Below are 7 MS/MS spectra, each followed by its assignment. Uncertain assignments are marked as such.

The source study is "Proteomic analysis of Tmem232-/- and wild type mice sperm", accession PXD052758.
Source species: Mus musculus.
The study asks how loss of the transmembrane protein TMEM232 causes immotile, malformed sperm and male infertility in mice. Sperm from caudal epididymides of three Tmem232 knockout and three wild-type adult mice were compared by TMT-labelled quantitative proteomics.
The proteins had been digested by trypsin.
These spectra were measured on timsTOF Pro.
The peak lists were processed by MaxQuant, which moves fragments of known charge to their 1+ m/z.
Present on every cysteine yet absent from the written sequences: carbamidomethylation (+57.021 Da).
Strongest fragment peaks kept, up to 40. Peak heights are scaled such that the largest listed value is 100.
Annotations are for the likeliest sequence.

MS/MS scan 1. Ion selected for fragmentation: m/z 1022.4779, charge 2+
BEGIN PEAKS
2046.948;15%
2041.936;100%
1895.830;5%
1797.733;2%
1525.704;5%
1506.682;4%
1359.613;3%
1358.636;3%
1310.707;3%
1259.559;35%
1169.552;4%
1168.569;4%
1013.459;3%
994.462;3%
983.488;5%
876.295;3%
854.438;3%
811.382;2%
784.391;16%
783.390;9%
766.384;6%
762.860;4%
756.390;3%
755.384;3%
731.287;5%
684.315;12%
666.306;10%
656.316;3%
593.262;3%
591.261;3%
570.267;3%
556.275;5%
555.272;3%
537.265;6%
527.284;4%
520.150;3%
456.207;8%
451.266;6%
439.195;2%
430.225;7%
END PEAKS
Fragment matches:
y3: 451.266
a5: 527.284
b5-H2O: 537.265
b5: 555.272
b6-H2O: 666.306
b6: 684.315
b9: 1013.459
Best hit: DLQTPESQNLFCCLYR (0.50)

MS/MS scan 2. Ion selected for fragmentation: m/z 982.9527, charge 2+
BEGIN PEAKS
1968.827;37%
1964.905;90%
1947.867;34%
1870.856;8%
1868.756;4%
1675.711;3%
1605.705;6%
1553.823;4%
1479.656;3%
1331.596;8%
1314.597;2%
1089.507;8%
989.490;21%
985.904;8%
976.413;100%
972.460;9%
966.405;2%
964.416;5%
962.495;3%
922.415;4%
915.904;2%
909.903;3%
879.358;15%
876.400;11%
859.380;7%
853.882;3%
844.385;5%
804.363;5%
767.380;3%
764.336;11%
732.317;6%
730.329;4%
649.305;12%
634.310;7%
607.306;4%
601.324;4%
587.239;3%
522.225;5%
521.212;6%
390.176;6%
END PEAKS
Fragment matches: -
Best hit: unidentified

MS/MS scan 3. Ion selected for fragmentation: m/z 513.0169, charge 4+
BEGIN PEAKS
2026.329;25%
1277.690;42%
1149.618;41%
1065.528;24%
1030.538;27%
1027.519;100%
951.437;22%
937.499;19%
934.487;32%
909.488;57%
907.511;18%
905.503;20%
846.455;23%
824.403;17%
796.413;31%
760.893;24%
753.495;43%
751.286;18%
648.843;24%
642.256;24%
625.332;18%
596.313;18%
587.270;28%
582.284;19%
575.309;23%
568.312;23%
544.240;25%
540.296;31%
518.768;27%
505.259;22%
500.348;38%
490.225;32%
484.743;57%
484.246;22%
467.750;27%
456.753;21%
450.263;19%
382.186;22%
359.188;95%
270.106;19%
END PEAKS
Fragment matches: -
Best hit: no reliable match

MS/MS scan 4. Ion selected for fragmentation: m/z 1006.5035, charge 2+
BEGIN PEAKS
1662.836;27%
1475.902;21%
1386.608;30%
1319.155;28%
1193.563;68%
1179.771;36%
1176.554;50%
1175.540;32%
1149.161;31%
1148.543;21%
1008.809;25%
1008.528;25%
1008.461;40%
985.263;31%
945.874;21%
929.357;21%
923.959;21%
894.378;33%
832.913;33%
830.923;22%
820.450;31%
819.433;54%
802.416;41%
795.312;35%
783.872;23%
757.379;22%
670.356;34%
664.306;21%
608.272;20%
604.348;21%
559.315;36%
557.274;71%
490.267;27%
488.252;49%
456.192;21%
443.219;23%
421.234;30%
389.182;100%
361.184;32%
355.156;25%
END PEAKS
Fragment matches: -
Best hit: no reliable match

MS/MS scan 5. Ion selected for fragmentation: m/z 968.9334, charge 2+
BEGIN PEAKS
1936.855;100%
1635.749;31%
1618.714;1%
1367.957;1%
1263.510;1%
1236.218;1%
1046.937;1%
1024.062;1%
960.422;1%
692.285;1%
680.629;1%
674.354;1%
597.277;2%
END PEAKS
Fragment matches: -
Best hit: unidentified

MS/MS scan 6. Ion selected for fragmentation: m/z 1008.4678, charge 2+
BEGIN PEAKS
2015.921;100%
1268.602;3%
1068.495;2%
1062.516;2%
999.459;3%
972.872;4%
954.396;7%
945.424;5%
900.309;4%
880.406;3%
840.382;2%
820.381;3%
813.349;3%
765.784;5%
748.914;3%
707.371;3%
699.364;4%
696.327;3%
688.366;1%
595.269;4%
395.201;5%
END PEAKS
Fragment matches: -
Best hit: no confident match

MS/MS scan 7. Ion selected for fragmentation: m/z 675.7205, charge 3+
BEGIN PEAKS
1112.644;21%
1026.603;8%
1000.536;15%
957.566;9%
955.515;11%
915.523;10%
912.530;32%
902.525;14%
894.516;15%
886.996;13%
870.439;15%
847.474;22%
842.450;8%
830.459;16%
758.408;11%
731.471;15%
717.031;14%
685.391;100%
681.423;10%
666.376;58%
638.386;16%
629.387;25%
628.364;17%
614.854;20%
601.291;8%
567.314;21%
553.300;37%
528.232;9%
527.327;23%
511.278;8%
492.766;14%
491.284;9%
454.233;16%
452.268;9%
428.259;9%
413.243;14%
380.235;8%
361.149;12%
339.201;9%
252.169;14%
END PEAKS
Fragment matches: -
Best hit: no reliable match